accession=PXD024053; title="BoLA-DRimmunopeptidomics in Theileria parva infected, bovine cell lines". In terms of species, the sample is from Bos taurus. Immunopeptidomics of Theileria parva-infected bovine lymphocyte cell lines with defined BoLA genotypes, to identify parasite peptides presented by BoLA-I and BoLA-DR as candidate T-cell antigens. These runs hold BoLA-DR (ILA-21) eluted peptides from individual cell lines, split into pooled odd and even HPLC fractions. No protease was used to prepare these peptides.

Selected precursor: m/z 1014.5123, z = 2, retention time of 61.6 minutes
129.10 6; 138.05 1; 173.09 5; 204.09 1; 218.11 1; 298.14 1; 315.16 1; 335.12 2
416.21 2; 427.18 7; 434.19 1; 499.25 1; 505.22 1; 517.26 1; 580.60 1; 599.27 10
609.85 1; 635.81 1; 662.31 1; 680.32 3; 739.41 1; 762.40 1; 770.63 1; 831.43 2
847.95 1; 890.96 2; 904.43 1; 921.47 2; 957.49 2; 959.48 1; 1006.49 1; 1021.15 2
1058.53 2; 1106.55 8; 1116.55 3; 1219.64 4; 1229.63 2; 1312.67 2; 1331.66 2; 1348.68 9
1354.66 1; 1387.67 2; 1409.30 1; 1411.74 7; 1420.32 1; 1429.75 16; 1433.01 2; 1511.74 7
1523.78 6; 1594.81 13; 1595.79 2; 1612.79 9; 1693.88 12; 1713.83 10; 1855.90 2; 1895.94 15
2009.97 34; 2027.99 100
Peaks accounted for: 335.12 y3, 434.19 y4, 505.22 y5, 831.43 y8, 959.48 y9, 1106.55 y10, 1219.64 y11, 1348.68 y12, 1511.74 y13, 1612.79 y14, 1713.83 y15, 921.47 y16++, 315.16 b3, 416.21 b4, 517.26 b5, 680.32 b6, 1523.78 b13, 762.40 b13++, 1594.81 b14, 1693.88 b15, 890.96 b16++, 1895.94 b17, 1331.66 y12-NH3, 298.14 b3-NH3, 499.25 b5-H2O, 662.31 b6-H2O, 904.43 b8-H2O, 2027.99 precursor
Top candidate: DAKTTYEIFQRGLAVSDN
How sure: 99%
Theoretical neutral mass: 2026.9960 Da | Error: +6.9 ppm | Share of listed intensity explained: 64% | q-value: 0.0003 | Protein: Long-chain-fatty-acid--CoA ligase (ACSL5, A0AAA9U1A1) | Taxon: Bos taurus | Measured neutral mass: 2027.010 Da | Stretches of unproven order: D1-A2, R11-L13